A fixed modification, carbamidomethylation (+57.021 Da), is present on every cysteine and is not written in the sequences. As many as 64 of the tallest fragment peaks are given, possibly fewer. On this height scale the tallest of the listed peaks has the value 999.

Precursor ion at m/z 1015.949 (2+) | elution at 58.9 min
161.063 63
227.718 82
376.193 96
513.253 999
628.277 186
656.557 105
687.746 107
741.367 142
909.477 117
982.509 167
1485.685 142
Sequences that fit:
- MEGDLNEMEIQLN(deam)HSNR | 0.90
Calculated monoisotopic mass: 2029.8833 Da
Intensity explained: 79%
Bond coverage: 6 of 16
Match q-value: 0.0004
Precursor neutral mass: 2029.883 Da
Residues the ladder does not order: M1-L5, N6-E9, I10-Q11, S15-R17
Interpreted peaks:
376.193 y3
513.253 y4
628.277 y5
741.367 y6
982.509 y8
1485.685 y12

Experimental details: Sample from Mus musculus. Recorded for this sample: material: soleus muscle fiber sarcoplasm, laser-microdissected; extract: tryptic digest. Enzyme: trypsin. These spectra were measured on Q Exactive.